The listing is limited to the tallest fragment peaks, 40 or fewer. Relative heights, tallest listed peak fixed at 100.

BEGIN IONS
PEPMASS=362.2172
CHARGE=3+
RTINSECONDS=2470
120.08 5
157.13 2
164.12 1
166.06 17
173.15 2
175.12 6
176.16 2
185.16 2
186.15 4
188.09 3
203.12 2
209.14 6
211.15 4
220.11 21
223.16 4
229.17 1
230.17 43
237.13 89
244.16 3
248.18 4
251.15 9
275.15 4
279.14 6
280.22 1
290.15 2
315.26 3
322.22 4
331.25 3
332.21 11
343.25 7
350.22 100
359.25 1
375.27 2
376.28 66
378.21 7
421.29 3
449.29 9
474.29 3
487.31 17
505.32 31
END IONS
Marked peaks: 209.14 [a2] | 223.16 [internal HL-CO] | 230.17 [intact tag] | 237.13 [b2] | 244.16 [y2-H2O++] | 251.15 [internal HL] | 322.22 [a3] | 332.21 [b3-H2O] | 350.22 [b3] | 359.25 [y1-NH3] | 376.28 [y1] | 421.29 [a4] | 449.29 [b4] | 487.31 [y2-H2O] | 505.32 [y2]
Sequence: VHLVMEK[TMT6plex] - 0.99
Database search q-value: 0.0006
Source protein: Phytanoyl-CoA dioxygenase, peroxisomal (Phyh, O35386)
Taxon: Mus musculus
Precursor neutral mass: 1083.630 Da
Order not shown by the fragments: V1-H2

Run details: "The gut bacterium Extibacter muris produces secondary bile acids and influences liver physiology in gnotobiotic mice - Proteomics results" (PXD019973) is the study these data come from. Source species: Mus musculus. The sample: material: liver. Peptides were produced with trypsin as the protease. The mass spectrometer was Q Exactive HF.